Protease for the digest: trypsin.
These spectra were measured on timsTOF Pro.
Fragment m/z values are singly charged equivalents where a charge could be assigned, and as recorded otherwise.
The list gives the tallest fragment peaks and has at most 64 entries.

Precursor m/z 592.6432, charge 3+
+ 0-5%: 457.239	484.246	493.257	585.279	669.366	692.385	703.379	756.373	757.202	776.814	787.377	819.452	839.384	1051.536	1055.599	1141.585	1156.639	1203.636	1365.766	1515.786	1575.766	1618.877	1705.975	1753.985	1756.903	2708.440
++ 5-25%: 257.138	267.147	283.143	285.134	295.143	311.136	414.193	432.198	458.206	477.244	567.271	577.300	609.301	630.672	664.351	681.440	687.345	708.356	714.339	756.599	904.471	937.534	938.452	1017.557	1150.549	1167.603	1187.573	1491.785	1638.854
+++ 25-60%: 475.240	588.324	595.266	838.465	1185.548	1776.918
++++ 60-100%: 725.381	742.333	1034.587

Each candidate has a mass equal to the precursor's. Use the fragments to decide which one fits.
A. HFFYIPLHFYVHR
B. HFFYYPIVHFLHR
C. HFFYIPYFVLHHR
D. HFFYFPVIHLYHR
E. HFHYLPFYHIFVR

Answer: D, HFFYFPVIHLYHR.

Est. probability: 0.99
Explained peaks: 725.381 -> y5; 742.333 -> b5; 1034.587 -> y8; 588.324 -> y4; 838.465 -> y6; 595.266 -> b4; 475.240 -> y3; 714.339 -> a5; 1491.785 -> y11; 938.452 -> b7; 937.534 -> y7; 285.134 -> b2; 458.206 -> FFY internal; 414.193 -> b3-H2O; 257.138 -> a2; 708.356 -> y5-NH3; 295.143 -> FF internal; 432.198 -> b3; 283.143 -> FY-CO internal; 1638.854 -> y12; 267.147 -> FF-CO internal; 664.351 -> y10-NH3++; 1017.557 -> y8-NH3; 567.271 -> a4; 311.136 -> FY internal; 1051.536 -> b8; 839.384 -> b6